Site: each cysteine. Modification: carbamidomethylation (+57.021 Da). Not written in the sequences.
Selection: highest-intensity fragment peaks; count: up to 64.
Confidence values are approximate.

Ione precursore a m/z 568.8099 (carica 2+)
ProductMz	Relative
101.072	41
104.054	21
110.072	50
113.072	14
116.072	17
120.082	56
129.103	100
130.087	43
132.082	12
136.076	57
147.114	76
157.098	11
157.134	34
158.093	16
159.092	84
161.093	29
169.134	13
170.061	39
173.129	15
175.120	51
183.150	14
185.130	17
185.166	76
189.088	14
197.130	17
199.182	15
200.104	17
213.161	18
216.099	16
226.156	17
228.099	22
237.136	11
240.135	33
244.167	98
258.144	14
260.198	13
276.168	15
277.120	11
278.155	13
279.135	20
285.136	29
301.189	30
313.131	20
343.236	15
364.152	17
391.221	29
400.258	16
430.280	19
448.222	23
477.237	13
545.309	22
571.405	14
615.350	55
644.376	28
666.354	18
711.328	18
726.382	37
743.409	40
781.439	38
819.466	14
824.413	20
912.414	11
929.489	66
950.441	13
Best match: TSQSFEIVPK at M+1, probability 0.75
Identified fragments:
- imm Q, 101.072
- imm F, 120.082
- y1-H2O, 129.103
- y1-NH3, 130.087
- y1, 147.114
- a2, 161.093
- b2, 189.088
- y2-H2O, 226.156
- y2, 244.167
- y3, 343.236
- y7, 819.466

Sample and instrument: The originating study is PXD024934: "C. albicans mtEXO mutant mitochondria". The sample originates from Candida albicans. The sample: material: isolated mitochondria; extract: FASP trypsin digest. Cleavage enzyme: trypsin. The fragmentation method was HCD, and the measurements were made on LTQ Orbitrap Elite.